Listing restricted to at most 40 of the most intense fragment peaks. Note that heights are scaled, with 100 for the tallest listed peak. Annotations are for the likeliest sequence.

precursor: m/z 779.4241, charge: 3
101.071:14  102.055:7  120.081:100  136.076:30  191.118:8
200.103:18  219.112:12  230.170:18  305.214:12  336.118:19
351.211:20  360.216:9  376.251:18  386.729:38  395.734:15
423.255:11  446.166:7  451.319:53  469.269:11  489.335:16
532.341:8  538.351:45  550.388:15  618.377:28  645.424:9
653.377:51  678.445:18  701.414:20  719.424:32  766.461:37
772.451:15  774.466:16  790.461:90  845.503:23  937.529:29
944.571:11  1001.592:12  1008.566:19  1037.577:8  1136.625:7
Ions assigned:
120.081 imm F
790.461 b5+
451.319 y1+
653.377 y3+
538.351 y2+
766.461 y4+
719.424 b4+
136.076 imm Y
937.529 b6+
618.377 b3+
701.414 b4-H2O+
1008.566 b7+
336.118 int(YGD)
376.251 b1+
200.103 int(AQ)
489.335 b2+
772.451 b5-H2O+
101.071 imm Q
219.112 int(AF)
305.214 whole tag
1037.577 y7+
191.118 int(AF-CO)
1136.625 b8+
102.055 imm E
Candidate sequences:
  [TMTpro]-ALETAFAQYGDVIDSK[TMTpro] [99%]
Mods: a TMTpro tag on the N-terminus and a TMTpro tag on K16
Chemical formula: C93[13C]14H168N20[15N]4O33
Calculated monoisotopic mass: 2335.2557 Da
Mass error: -2.2 ppm
Explained intensity: 74%
Bonds covered: 13 of 15
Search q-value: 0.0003

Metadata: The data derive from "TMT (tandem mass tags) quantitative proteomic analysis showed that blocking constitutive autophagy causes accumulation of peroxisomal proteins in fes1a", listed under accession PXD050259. Sample origin: Arabidopsis thaliana. Experimental condition: material: seedlings; medium: MS solid medium. Proteins were proteolysed with trypsin. Note that the data were acquired on Q Exactive HF with HCD fragmentation.